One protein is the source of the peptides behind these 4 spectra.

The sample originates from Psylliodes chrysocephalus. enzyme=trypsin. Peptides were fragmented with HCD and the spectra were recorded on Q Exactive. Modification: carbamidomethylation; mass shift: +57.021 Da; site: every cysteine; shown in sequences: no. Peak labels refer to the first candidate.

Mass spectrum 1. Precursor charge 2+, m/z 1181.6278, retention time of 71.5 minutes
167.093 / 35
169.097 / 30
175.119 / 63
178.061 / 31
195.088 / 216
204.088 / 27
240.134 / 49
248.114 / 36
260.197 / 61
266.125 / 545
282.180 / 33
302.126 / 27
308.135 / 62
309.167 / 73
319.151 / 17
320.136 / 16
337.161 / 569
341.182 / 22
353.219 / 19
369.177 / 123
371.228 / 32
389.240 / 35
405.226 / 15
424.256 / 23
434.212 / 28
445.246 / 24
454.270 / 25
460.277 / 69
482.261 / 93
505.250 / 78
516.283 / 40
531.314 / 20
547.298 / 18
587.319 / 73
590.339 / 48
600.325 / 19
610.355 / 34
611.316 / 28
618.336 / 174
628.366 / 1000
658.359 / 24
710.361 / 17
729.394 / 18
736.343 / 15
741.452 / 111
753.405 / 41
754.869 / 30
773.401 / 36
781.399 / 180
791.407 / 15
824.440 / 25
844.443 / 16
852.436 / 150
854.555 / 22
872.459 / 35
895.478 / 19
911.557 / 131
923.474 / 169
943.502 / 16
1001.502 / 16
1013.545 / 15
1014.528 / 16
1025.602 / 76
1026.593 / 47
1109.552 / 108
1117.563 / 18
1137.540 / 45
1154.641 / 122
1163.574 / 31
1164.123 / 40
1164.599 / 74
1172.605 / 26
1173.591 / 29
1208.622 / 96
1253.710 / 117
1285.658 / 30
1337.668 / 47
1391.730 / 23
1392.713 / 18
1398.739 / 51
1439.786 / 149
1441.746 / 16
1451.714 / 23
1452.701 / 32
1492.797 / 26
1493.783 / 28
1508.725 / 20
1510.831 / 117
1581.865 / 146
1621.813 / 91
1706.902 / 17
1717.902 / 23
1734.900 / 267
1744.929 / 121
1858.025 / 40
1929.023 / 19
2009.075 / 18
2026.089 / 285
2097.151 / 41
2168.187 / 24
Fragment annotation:
260.197: y2 +LK
389.240: y3 +E
460.277: y4 +A
531.314: y5 +A
628.366: y6 +P
741.452: y7 +I
911.557: y9 +GL
1025.602: y10 +N
1154.641: y11 +E
1253.710: y12 +V
1439.786: y13 +W
1510.831: y14 +A
1581.865: y15 +A
1744.929: y16 +Y
1858.025: y17 +L
2026.089: y19 +PA
1013.545: y19(2+)
2097.151: y20 +A
2168.187: y21 +A
195.088: b2 +GH
266.125: b3 +A
337.161: b4 +A
434.212: b5 +P
505.250: b6 +A
618.336: b7 +L
781.399: b8 +Y
852.436: b9 +A
923.474: b10 +A
1109.552: b11 +W
1208.622: b12 +V
1337.668: b13 +E
1451.714: b14 +N
1508.725: b15 +G
754.869: b15(2+)
1621.813: b16 +L
1734.900: b17 +I
371.228: y3-H2O
610.355: y6-H2O
2009.075: y19-NH3
248.114: b3-H2O
319.151: b4-H2O
600.325: b7-H2O
167.093: a2
309.167: a4
590.339: a7
753.405: a8
824.440: a9
895.478: a10
1706.902: a17
169.097: internal-AP
240.134: internal-AAP
282.180: internal-PAL
353.219: internal-APAL
369.177: internal-PAAE
445.246: internal-PALY
482.261: internal-PAAEL
516.283: internal-PALYA
587.319: internal-PALYAA
Leading candidate: GHAAPALYAAWVENGLIPAAELK (99%)

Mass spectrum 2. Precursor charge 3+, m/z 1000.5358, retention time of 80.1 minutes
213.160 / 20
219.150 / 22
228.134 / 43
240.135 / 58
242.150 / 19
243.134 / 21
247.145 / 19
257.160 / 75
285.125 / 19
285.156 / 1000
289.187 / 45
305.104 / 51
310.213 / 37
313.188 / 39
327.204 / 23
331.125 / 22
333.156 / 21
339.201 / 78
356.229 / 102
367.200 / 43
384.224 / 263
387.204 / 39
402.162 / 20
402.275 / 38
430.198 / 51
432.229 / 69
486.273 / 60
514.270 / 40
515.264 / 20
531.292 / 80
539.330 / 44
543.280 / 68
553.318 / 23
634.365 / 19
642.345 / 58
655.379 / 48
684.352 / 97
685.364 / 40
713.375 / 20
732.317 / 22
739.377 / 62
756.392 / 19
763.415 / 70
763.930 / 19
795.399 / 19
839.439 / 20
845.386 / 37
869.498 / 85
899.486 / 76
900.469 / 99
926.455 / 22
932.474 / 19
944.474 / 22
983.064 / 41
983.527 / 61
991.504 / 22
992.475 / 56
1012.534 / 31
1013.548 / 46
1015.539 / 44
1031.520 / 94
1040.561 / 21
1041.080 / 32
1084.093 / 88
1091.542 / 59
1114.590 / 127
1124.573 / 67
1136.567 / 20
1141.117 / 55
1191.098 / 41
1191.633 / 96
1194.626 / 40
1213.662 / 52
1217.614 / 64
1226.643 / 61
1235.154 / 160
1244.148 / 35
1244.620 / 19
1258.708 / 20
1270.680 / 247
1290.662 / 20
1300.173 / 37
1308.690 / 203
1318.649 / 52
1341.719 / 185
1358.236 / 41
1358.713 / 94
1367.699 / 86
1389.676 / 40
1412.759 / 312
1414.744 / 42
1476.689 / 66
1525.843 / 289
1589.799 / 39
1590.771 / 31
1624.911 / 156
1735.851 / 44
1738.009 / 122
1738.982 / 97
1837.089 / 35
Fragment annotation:
289.187: y3 +AAK
402.275: y4 +L
634.365: y6 +TM
900.469: y8 +HE
1013.548: y9 +L
1114.590: y10 +T
1213.662: y11 +V
1270.680: y12 +G
1341.719: y13 +A
1412.759: y14 +A
1525.843: y15 +I
1624.911: y16 +V
1738.009: y17 +L
869.498: y17(2+)
983.064: y19(2+) +QV
1084.093: y21(2+) +SD
1141.117: y22(2+) +N
1191.633: y23(2+) +T
1235.154: y24(2+) +S
1308.690: y25(2+) +F
1358.236: y26(2+) +V
285.156: b3 +ANV
384.224: b4 +V
531.292: b5 +F
1226.643: y24-NH3(2+)
1300.173: y25-NH3(2+)
367.200: b4-NH3
514.270: b5-NH3
1290.662: b25-H2O(2+)
257.160: a3
356.229: a4
213.160: internal-VL
219.150: internal-VF-CO
228.134: internal-QV
247.145: internal-VF
313.188: internal-NVV
331.125: internal-SDQ
387.204: internal-MLAA
Leading candidate: ANVVFSTNSDQVLVIAAGVTLHETMLAAK (99%)

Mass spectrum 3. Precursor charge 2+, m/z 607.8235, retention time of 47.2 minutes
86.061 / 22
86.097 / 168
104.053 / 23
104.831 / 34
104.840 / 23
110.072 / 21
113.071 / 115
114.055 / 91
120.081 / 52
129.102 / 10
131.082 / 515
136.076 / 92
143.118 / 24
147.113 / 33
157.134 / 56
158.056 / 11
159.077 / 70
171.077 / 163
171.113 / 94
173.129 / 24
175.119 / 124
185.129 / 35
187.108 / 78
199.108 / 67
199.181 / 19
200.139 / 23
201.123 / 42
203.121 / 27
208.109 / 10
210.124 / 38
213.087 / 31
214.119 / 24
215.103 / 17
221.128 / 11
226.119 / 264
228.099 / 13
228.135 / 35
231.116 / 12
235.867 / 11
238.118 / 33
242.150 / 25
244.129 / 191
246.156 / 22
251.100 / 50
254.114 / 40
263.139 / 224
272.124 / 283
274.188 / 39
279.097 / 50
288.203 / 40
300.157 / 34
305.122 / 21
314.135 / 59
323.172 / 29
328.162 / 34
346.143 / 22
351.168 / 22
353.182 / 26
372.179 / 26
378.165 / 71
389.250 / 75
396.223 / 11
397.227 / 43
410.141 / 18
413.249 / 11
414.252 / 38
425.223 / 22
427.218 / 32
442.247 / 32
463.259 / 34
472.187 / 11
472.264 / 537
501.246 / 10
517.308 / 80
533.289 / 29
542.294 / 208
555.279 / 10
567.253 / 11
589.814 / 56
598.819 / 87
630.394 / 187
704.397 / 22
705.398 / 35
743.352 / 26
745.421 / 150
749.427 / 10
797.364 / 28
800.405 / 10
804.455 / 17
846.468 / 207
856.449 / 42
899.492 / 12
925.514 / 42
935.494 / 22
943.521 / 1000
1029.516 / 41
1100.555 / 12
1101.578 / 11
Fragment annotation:
175.119: y1 +R
288.203: y2 +L
389.250: y3 +T
517.308: y4 +Q
630.394: y5 +L
745.421: y6 +D
846.468: y7 +T
943.521: y8 +P
472.264: y8(2+)
114.055: b1 +[+42.0106]-A
171.077: b2 +G
272.124: b3 +T
925.514: y8-H2O
463.259: y8-H2O(2+)
542.294: y10-H2O(2+)
254.114: b3-H2O
351.168: b4-H2O
86.061: a1
244.129: a3
598.819: parent-H2O(2+)
131.082: internal-GT-CO
159.077: internal-GT
171.113: internal-TP-CO
199.108: internal-TP
242.150: internal-LQ
300.157: internal-TPT
314.135: internal-PTD
427.218: internal-PTDL
555.279: internal-PTDLQ
86.097: immonium L/I
Leading candidate: [+42.0106]-AGTPTDLQTLR (99%)

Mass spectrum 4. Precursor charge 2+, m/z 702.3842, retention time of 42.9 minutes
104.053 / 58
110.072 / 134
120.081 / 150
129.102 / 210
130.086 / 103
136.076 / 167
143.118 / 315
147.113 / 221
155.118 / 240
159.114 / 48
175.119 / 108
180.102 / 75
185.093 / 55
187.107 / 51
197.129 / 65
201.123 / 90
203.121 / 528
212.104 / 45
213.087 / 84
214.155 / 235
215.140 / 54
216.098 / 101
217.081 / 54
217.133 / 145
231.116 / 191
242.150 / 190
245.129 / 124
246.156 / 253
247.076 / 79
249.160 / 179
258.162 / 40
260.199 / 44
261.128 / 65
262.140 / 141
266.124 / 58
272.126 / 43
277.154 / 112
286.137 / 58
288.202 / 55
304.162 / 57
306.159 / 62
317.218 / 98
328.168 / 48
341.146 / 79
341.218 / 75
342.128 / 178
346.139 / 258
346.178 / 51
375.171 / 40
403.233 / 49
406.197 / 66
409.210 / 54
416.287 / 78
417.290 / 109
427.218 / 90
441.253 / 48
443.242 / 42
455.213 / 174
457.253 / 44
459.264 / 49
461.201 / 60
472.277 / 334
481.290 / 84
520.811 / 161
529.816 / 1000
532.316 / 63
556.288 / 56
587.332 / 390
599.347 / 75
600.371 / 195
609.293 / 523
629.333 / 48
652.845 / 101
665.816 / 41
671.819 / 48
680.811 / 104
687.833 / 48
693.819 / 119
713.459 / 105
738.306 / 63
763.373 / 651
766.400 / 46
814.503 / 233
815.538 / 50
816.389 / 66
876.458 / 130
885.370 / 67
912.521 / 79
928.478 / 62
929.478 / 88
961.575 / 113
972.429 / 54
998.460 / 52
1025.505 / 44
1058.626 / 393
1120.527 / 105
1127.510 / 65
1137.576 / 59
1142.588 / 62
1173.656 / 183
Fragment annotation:
147.113: y1 +K
262.140: y2 +D
472.277: y4 +PI
600.371: y5 +K
713.459: y6 +I
814.503: y7 +T
961.575: y8 +F
481.290: y8(2+)
1058.626: y9 +P
529.816: y9(2+)
1173.656: y10 +D
587.332: y10(2+)
652.845: y11(2+) +M
231.116: b2 +VM
346.139: b3 +D
629.333: b11(2+)
129.102: y1-H2O
130.086: y1-NH3
520.811: y9-H2O(2+)
203.121: a2
328.168: internal-PFT-H2O
346.178: internal-PFT
459.264: internal-PFTI
461.201: internal-DPFT
104.053: immonium M
120.081: immonium F
Leading candidate: VMDPFTIKPIDK (99%)

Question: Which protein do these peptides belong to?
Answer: transketolase (PSYICH_LOCUS14143, A0A9P0DD90).

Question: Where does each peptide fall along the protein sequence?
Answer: AGTPTDLQTLR (2-12), GHAAPALYAAWVENGLIPAAELK (72-94), ANVVFSTNSDQVLVIAAGVTLHETMLAAK (491-519), VMDPFTIKPIDK (530-541).

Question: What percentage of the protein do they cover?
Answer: Of 621 residues, they cover 75 (12%).